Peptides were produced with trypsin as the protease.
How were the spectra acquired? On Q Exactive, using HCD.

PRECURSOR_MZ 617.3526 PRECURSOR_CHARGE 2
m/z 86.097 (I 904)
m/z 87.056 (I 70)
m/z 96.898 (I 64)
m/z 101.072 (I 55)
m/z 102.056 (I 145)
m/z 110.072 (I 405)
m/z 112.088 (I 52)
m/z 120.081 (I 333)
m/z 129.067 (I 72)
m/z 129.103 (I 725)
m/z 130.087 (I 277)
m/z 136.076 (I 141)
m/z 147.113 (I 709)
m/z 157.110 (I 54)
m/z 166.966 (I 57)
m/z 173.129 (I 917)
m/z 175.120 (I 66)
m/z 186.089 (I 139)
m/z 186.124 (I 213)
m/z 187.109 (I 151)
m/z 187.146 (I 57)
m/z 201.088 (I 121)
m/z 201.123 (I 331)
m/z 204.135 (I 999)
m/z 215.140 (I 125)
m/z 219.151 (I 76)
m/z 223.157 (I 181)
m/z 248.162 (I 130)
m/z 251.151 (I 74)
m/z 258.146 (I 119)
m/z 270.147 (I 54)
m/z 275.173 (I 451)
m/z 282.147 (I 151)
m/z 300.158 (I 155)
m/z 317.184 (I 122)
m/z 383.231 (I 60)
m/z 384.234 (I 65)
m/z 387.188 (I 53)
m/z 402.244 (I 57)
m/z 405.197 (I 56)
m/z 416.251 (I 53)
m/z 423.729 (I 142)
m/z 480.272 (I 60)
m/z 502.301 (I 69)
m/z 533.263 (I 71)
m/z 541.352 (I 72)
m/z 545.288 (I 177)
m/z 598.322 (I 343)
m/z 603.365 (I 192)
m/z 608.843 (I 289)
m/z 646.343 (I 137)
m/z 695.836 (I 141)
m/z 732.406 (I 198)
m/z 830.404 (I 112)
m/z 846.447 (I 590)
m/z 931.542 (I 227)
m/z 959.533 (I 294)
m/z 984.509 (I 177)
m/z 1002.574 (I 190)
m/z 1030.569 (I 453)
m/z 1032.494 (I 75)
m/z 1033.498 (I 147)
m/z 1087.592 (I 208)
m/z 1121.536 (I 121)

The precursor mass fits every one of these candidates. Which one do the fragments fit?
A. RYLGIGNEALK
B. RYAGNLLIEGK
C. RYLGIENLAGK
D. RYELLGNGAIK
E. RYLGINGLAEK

C.

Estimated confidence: 0.99
Assignments: {"y2+": 204.135, "immonium L/I": 86.097, "y1-H2O+": 129.103, "y1+": 147.113, "b7+": 846.447, "b9+": 1030.569, "y3+": 275.173, "b8+": 959.533, "precursor-NH3++": 608.843, "y1-NH3+": 130.087, "a8+": 931.542, "y2-H2O+": 186.124, "b10+": 1087.592, "b6+": 732.406, "b5+": 603.365, "a9+": 1002.574, "internal GIE": 300.158, "y2-NH3+": 187.109, "internal GIE-H2O": 282.147, "immonium E": 102.056, "b7++": 423.729, "immonium Y": 136.076, "y3-NH3+": 258.146, "internal AG": 129.067, "immonium N": 87.056, "y5+": 502.301, "b8++": 480.272, "internal AG-CO": 101.072, "immonium R-NH3": 112.088}